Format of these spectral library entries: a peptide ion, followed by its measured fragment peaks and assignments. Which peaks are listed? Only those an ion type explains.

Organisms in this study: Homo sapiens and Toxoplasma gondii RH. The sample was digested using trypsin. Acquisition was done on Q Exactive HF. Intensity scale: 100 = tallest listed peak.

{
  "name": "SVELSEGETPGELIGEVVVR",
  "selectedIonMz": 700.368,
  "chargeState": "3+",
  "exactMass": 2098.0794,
  "mz_array": [175.119,187.108,274.187,284.124,286.142,316.152,373.258,397.208,429.233,472.324,498.257,584.346,601.366,638.331,658.390,694.368,771.475,831.381,884.558,1167.669],
  "intensity_array": [9.2,3.0,2.1,3.7,2.4,6.5,2.9,5.5,2.1,5.9,4.2,3.3,4.0,4.2,100.0,5.7,48.0,8.8,10.4,48.6],
  "label": ["y1","b2","y2","int. PGE","int. GEV","b3","y3","int. PGEL","b4","y4","b5-H2O","y11^2","y5","y18^3","y6","prec-H2O^3","y7","b8","y8","y11"]
}
Est. probability: 99%

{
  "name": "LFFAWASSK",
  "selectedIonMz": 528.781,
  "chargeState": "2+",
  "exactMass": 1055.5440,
  "mz_array": [120.081,129.103,130.087,147.113,159.092,191.118,219.114,233.165,234.144,258.122,261.160,267.148,295.144,321.178,366.182,392.214,405.193,560.281,578.297,649.334,796.403],
  "intensity_array": [32.0,10.2,4.0,6.0,7.2,1.9,1.9,26.4,3.0,2.9,15.6,2.2,3.1,16.8,2.7,19.7,7.7,7.1,33.1,40.5,100.0],
  "label": ["imm. F","y1-H2O","y1-NH3","y1","imm. W","int. FA-CO","int. FA","a2","y2","int. AW","b2","int. FF-CO","int. FF","y3","int. FFA","y4","int. FAW","y5-H2O","y5","y6","y7"]
}
Est. probability: 99%

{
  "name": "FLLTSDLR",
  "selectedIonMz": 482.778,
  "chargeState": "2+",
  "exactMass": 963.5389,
  "mz_array": [120.081,175.119,233.165,261.160,288.203,386.203,403.228,417.199,473.237,490.257,591.311,686.381,704.394,817.478],
  "intensity_array": [12.9,4.0,16.1,5.6,28.1,1.0,1.3,2.0,2.5,5.6,36.4,7.5,100.0,15.7],
  "label": ["imm. F","y1","a2","b2","y2","y3-NH3","y3","int. LTSD","y4-NH3","y4","y5","y6-H2O","y6","y7"]
}
Est. probability: 99%